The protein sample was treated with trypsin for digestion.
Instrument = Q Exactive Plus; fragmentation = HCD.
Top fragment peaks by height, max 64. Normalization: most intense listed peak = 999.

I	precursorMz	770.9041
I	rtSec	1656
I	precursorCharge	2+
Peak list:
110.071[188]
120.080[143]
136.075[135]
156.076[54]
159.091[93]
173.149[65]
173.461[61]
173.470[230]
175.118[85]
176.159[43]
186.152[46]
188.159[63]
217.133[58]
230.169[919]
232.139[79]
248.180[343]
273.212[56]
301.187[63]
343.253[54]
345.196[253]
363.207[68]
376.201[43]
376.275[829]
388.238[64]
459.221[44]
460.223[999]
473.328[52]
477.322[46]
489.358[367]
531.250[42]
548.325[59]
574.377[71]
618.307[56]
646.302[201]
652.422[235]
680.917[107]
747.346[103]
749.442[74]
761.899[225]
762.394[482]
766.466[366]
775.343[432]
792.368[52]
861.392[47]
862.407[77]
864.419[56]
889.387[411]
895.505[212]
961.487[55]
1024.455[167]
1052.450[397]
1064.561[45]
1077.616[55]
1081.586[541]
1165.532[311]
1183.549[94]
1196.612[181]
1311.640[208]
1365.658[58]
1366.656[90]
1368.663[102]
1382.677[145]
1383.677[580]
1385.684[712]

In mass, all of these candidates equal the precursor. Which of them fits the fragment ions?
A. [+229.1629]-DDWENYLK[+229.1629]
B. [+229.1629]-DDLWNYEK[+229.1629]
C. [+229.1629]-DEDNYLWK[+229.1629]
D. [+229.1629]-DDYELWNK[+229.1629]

Answer A: [+229.1629]-DDWENYLK[+229.1629]. b and y ions that find a matching peak: 14 for A, 6 for B, 4 for C and 6 for D.

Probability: 0.99
Fragment annotation: 136.075 = immonium Y, 159.091 = immonium W, 230.169 = intact tag, 345.196 = b1, 376.275 = y1, 460.223 = b2, 489.358 = y2, 618.307 = a3, 646.302 = b3, 652.422 = y3, 747.346 = a4, 749.442 = y4-NH3, 761.899 = parent-H2O++, 762.394 = parent-NH3++, 766.466 = y4, 775.343 = b4, 861.392 = a5, 889.387 = b5, 895.505 = y5, 1024.455 = a6, 1052.450 = b6, 1064.561 = y6-NH3, 1081.586 = y6, 1165.532 = b7, 1196.612 = y7